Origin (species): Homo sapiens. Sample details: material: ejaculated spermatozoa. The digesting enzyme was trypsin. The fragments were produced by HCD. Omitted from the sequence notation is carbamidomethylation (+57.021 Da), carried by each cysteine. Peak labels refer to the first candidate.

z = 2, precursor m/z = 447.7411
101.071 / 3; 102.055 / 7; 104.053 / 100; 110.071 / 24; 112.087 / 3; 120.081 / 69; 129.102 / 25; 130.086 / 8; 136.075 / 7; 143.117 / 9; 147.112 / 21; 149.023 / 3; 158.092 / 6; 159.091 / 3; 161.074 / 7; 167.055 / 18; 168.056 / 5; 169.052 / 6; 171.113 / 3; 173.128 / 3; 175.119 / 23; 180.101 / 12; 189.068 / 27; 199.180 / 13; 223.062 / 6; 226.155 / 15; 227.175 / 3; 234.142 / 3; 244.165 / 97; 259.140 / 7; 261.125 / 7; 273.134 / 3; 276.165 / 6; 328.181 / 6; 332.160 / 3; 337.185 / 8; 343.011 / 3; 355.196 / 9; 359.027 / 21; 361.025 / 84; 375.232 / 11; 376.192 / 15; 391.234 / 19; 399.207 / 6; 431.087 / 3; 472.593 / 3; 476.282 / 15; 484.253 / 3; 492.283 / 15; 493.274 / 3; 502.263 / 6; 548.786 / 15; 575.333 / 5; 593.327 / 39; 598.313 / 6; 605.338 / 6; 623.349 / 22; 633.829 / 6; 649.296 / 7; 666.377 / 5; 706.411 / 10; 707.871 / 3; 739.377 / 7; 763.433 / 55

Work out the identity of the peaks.
- 104.053: Imm-M
- 120.081: Imm-F
- 129.102: y1-H2O
- 130.086: y1-NH3
- 143.117: int. GI-CO
- 147.112: y1
- 161.074: a2
- 171.113: int. GI
- 189.068: b2
- 226.155: y2-H2O
- 244.165: y2
- 391.234: y3
- 492.283: y4
- 593.327: y5
- 706.411: y6
- 763.433: y7

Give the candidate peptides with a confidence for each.
1) MGITTFPK (0.99)

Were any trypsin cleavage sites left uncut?
Missed cleavages: none.

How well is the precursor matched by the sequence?
Taking 447.7413 as the calculated m/z, the error equals -0.5 ppm.

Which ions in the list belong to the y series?
y1, y2, y3, y4, y5, y6 and y7.